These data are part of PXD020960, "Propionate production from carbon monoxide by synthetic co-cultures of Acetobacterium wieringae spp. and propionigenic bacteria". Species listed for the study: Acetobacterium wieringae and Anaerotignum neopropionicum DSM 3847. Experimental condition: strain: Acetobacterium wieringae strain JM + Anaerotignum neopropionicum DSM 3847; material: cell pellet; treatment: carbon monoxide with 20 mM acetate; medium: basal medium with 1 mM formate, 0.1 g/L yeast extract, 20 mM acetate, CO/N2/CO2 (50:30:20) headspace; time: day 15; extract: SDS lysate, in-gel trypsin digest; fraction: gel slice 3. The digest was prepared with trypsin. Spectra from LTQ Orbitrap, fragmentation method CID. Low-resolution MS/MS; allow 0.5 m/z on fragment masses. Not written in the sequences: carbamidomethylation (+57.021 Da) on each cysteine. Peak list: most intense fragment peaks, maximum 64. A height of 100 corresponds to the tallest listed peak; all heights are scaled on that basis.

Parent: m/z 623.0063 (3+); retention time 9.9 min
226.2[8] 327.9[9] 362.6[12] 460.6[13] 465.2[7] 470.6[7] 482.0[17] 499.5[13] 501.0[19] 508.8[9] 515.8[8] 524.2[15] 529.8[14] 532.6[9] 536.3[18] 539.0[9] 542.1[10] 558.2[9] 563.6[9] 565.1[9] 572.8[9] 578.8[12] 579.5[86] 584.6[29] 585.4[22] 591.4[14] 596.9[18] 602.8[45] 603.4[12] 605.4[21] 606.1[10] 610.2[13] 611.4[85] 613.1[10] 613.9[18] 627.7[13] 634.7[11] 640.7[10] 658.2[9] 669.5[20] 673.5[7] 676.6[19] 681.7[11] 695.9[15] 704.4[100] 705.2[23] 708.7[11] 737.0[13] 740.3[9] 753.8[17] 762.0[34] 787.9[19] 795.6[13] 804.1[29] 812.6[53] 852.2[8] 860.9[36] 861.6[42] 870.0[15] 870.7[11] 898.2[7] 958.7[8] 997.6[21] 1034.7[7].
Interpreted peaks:
704.4  y13++
812.6  y15++
860.9  b16++
762.0  y14++
997.6  y9
669.5  b12++
613.9  b6
591.4  b11++
499.5  y9++
542.1  y15+++
563.6  y10++
First choice: DQTDGPKKPLTRPASQK
Conf.: 0.99
Elemental formula: C79H135N25O27
Calculated monoisotopic mass: 1865.9959 Da
Bond coverage: 9 of 16
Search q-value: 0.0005
Protein: Membrane protein insertase MisCA (misCA, A0A1F2PKI6)
Precursor neutral mass: 1865.997 Da
Order not fixed by the main ion series: D1-Q2, G5-P6, P9-T11, P13-Q16